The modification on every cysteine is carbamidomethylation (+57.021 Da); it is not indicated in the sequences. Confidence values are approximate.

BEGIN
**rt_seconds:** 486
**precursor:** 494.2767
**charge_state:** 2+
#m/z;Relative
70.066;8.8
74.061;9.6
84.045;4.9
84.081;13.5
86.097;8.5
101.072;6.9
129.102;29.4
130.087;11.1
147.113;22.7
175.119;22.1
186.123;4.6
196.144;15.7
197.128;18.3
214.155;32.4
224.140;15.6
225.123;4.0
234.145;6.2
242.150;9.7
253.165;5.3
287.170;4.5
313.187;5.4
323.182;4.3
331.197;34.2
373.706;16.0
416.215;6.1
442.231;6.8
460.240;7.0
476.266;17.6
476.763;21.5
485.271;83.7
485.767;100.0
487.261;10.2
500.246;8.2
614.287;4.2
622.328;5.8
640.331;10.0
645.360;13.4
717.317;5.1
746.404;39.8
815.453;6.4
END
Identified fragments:
m/z 485.77: precursor-NH3++
m/z 485.27: precursor-H2O++
m/z 746.40: y7
m/z 331.20: y3
m/z 214.16: a2
m/z 129.10: y1-H2O
m/z 147.11: y1
m/z 373.71: y7++
m/z 224.14: b2-H2O
m/z 84.08: imm(K-NH3)
m/z 645.36: y6
m/z 130.09: y1-NH3
m/z 640.33: b6-NH3
m/z 242.15: b2
m/z 74.06: imm(T)
m/z 70.07: imm(P)
m/z 86.10: imm(L/I)
m/z 460.24: y4
m/z 101.07: a1
m/z 442.23: y4-H2O
m/z 234.15: y2
m/z 416.22: internal-TGKE
m/z 313.19: y3-H2O
m/z 84.05: imm(E-H2O)
m/z 186.12: internal-GK
m/z 287.17: internal-TGK
m/z 323.18: y6++
m/z 225.12: b2-NH3
Call: QLTGKEPSK
Reliability: high, 99%
PTMs: none | Precursor mass error: -0.8 ppm | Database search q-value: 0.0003 | Neutral mass: 986.539 Da | Stretches of unproven order: Q1-L2, G4-K5
Another precursor seems to contribute: IRDDNPTR (2+), giving y1 175.12, y4 487.26, b4 500.25, b5 614.29, y6 717.32

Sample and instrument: Digestion was done with trypsin.